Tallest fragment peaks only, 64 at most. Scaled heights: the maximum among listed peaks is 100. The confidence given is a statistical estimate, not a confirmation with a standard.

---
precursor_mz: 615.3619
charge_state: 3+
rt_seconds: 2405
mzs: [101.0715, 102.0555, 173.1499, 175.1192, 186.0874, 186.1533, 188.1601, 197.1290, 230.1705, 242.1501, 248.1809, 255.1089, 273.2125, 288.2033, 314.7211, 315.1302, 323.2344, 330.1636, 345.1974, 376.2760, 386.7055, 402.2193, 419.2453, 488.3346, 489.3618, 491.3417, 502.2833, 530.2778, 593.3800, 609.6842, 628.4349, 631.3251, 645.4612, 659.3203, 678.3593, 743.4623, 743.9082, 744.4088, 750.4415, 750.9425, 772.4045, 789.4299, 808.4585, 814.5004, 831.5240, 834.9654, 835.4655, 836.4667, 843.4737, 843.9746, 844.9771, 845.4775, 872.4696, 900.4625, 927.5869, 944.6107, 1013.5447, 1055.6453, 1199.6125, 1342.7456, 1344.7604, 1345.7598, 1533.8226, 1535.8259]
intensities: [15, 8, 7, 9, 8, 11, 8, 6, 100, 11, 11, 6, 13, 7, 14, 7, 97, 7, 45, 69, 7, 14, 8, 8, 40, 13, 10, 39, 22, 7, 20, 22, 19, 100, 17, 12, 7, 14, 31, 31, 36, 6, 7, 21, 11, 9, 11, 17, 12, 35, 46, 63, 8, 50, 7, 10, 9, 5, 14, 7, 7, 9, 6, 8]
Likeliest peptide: [TMT6plex]-DGQELQIADRIK[TMT6plex] (0.99)
Formula: C74[13C]8H140N20[15N]2O25; Theoretical neutral mass: 1843.0569 Da; Matched intensity: 72%; Bonds covered: 10 of 11
Ion assignments:
mz,ion
101.0715,imm. Q
102.0555,imm. E
186.0874,internal-GQ
230.1705,intact tag
242.1501,internal-LQ
314.7211,y3-NH3++
315.1302,internal-GQE
323.2344,y3++
345.1974,b1
376.2760,y1
402.2193,b2
489.3618,y2
502.2833,a3
530.2778,b3
593.3800,y8++
609.6842,parent-NH3+++
628.4349,y3-NH3
631.3251,a4
645.4612,y3
659.3203,b4
678.3593,b10++
743.4623,y4-NH3
744.4088,a5
750.4415,y11++
750.9425,y11++ isotope
772.4045,b5
814.5004,y5-NH3
831.5240,y5
872.4696,a6
900.4625,b6
927.5869,y6-NH3
944.6107,y6
1013.5447,b7
1055.6453,y7-NH3
1199.6125,b9

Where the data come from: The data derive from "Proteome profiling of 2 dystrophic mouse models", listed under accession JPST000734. Source organism: Mus musculus. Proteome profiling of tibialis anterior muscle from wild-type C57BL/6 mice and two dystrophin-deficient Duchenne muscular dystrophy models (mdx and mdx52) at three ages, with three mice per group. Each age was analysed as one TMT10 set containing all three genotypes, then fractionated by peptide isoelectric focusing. Recorded for this sample: strain: C57BL/6 background; material: tibialis anterior muscle; health: mixed: healthy and Duchenne muscular dystrophy models; time: 16 weeks of age; multiplexed genotypes: wild type, mdx, mdx52 (3 mice each); fraction: IEF fraction 46. Protein cleavage by trypsin. Note that the data were acquired on Q Exactive with HCD fragmentation.